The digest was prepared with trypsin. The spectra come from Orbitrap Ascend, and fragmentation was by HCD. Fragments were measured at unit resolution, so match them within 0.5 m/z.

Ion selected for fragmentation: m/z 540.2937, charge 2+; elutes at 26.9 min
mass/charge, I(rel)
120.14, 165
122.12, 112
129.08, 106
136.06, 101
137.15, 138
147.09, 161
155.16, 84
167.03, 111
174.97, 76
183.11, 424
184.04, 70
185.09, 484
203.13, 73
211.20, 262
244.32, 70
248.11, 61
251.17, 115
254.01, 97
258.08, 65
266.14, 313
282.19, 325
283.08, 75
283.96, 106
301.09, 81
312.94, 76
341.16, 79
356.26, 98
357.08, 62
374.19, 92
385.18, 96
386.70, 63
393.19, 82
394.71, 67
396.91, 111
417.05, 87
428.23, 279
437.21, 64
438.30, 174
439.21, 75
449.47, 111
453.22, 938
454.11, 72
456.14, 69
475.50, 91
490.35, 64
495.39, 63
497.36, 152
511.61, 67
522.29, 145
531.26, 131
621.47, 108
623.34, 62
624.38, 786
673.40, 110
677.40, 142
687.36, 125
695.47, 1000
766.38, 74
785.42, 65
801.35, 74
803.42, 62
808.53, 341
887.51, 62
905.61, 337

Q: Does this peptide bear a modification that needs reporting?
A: Yes, list a heavy SILAC label on K11.

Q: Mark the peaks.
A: y1-H2O = 137.15; a2 = 147.09; y1 = 155.16; b2 = 174.97; a3 = 244.32; y6^2+ = 312.94; y3 = 341.16; b4 = 385.18; y4 = 428.23; b5-H2O = 438.30; y9^2+ = 453.22; precursor-H2O^2+ = 531.26; y6 = 624.38; y7-H2O = 677.40; y7 = 695.47; y8 = 808.53; y9-H2O = 887.51; y9 = 905.61

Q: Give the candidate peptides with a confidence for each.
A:
1. SSPLAPVSGEK[+8.0142] (prob. 0.99)

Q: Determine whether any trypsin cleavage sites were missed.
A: There are none.